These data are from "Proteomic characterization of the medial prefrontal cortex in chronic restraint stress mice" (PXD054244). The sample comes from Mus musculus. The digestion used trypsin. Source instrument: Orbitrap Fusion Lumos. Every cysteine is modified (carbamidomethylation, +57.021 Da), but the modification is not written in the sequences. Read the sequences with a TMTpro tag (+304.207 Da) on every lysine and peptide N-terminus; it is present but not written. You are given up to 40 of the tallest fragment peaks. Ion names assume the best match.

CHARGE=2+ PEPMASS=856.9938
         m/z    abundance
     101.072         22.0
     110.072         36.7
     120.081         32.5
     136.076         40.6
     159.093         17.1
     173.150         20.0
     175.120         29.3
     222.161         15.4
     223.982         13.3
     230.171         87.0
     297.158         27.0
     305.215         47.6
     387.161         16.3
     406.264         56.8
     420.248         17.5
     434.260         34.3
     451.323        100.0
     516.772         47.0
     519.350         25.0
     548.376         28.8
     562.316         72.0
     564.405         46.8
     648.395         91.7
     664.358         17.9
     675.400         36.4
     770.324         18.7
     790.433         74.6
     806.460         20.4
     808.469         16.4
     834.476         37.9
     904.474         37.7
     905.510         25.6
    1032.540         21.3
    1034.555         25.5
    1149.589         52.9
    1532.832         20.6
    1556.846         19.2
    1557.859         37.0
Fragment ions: y1 +K 451.323; y2 +I 564.405; y4 +ED 808.469; b1 +T 406.264; b2 +I 519.350; b3 +E 648.395; b4 +W 834.476; b5 +A 905.510; b6 +E 1034.555; b7 +D 1149.589; immonium W 159.093; intact tag 305.215
Peptide candidates:
1. TIEWAEDIK [confident, 99%]
Mods: only the fixed ones
Precursor mass error: +5.2 ppm
Share of listed intensity explained: 39%
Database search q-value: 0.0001
Organism: Mus musculus
Neutral mass: 1711.973 Da
Residues whose order the peaks leave open: none